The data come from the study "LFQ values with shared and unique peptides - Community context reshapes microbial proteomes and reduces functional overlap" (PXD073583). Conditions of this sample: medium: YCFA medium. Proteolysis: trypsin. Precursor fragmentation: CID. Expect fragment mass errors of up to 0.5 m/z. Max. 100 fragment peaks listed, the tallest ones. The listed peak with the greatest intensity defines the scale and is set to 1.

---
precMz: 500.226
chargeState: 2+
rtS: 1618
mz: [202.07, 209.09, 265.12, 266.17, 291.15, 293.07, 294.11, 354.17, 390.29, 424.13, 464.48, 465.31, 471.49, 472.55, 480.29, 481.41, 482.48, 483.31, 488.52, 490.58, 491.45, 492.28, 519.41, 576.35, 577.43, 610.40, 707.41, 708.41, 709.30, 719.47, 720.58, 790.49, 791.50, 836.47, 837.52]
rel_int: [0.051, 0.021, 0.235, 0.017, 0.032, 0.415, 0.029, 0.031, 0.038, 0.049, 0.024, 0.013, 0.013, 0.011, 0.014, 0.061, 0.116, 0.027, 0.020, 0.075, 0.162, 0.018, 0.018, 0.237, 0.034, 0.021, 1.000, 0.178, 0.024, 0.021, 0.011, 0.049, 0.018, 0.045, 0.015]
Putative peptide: YEMGEVSGK (almost certain)
Modified residues: none
Bonds covered: 6 of 8
Measured neutral mass: 998.437 Da
Fragment assignments:
* 291.15 = y3 +SGK
* 390.29 = y4 +V
* 576.35 = y6 +GE
* 707.41 = y7 +M
* 354.17 = y7(2+)
* 836.47 = y8 +E
* 293.07 = b2 +YE
* 424.13 = b3 +M
* 481.41 = b4 +G
* 610.40 = b5 +E
* 265.12 = a2
* 491.45 = prec-H2O(2+)
* 577.43 = y6 isotope
* 708.41 = y7 isotope
* 837.52 = y8 isotope